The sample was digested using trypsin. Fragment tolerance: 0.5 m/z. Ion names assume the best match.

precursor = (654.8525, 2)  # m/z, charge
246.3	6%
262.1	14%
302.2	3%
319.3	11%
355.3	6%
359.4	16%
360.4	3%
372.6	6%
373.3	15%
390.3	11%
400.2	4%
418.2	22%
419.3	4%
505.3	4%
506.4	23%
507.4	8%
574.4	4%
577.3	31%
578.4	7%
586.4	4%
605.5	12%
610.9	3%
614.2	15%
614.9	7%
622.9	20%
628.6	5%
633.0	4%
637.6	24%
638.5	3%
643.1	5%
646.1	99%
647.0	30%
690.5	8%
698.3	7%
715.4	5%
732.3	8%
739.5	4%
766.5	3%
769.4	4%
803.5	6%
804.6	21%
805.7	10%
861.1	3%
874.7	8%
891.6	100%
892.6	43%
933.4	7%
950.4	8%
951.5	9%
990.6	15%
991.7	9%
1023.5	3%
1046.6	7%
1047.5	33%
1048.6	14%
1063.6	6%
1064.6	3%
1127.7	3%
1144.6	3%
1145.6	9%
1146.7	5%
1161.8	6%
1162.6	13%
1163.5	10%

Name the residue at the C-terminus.
Lysine, written K.

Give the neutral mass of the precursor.
In daltons, 1307.690, from (m/z − 1.00728) × 2.

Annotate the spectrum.
mz,ion
246.3,y_2
359.4,y_3
506.4,y_4
577.3,y_5
690.5,y_6
804.6,y_7
891.6,y_8
990.6,y_9
1047.5,y_10
1161.8,y_11
262.1,b_2
319.3,b_3
418.2,b_4
505.3,b_5
732.3,b_7
803.5,b_8
950.4,b_9
1063.6,b_10
1162.6,b_11
302.2,b_3-17
400.2,b_4-18
715.4,b_7-17
933.4,b_9-17
1046.6,b_10-17
1144.6,b_11-18
1145.6,b_11-17
390.3,a_4
646.1,precursor-18(2+)
360.4,y_3 iso1
419.3,b_4 iso1
507.4,y_4 iso1
578.4,y_5 iso1
805.7,y_7 iso1
892.6,y_8 iso1
991.7,y_9 iso1
1048.6,y_10 iso1
1064.6,b_10 iso1
1146.7,b_11-17 iso1
1163.5,b_11 iso1

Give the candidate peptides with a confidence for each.
M(ox)NGVSNIAFLVK, 0.99

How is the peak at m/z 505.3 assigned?
mz=505.3; ion=b_5; description=the first 5 residues (MNGVS), charge 1+

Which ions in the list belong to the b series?
b2, b3, b4, b5, b7, b8, b9, b10 and b11.